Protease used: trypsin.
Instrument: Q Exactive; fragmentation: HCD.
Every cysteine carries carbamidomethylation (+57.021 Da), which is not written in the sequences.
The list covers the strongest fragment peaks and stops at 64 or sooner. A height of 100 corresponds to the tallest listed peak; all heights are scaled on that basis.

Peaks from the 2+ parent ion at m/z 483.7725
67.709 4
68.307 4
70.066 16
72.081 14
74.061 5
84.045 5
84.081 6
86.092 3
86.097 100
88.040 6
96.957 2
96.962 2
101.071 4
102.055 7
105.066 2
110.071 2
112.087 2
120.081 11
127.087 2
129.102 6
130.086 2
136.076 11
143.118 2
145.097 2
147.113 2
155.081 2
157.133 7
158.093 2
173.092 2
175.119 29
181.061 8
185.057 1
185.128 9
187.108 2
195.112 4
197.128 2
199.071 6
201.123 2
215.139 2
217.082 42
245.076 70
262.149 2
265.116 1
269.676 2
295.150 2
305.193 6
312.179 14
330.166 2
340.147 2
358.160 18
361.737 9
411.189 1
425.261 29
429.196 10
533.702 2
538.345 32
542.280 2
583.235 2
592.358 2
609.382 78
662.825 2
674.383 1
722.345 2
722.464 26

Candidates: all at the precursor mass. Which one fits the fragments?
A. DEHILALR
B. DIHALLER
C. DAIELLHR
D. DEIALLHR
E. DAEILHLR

Final answer: D, DEIALLHR.

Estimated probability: 99%
Peak assignments: 86.097 = imm. L/I, 609.382 = y5, 245.076 = b2, 217.082 = a2, 538.345 = y4, 425.261 = y3, 175.119 = y1, 722.464 = y6, 358.160 = b3, 312.179 = y2, 429.196 = b4, 361.737 = y6(2+), 185.128 = int. IA, 157.133 = int. IA-28, 102.055 = imm. E, 305.193 = y5(2+), 88.040 = a1, 84.045 = imm. E-18, 330.166 = a3, 592.358 = y5-17, 269.676 = y4(2+), 110.071 = imm. H, 112.087 = imm. R-17, 340.147 = b3-18, 295.150 = y2-17, 158.093 = y1-17, 542.280 = b5, 411.189 = b4-18